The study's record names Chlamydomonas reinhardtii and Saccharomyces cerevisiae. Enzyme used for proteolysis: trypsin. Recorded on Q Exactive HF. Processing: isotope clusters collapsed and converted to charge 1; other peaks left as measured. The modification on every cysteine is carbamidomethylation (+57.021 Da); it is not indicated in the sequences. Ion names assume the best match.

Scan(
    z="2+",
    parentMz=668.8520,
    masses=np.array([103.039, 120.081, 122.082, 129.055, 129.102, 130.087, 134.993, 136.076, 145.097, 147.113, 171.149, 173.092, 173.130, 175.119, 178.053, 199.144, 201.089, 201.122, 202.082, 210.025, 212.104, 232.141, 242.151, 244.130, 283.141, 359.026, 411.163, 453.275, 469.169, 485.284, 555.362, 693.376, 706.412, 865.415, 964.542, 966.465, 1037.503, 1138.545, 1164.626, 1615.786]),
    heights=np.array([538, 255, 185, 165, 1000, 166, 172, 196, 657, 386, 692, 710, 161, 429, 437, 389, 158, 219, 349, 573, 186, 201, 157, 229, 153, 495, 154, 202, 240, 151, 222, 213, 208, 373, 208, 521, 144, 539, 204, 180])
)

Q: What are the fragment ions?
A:
175.119: y1
232.141: y2
693.376: y6
865.415: y8
966.465: y9
1037.503: y10
1138.545: y11
199.144: b2
171.149: a2
120.081: immonium F

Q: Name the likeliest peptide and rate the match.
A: {"VVTATGDNTFVGR": "fairly confident"}

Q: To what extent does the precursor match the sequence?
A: +8.3 ppm, based on a calculated m/z of 668.8464.

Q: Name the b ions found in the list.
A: b2.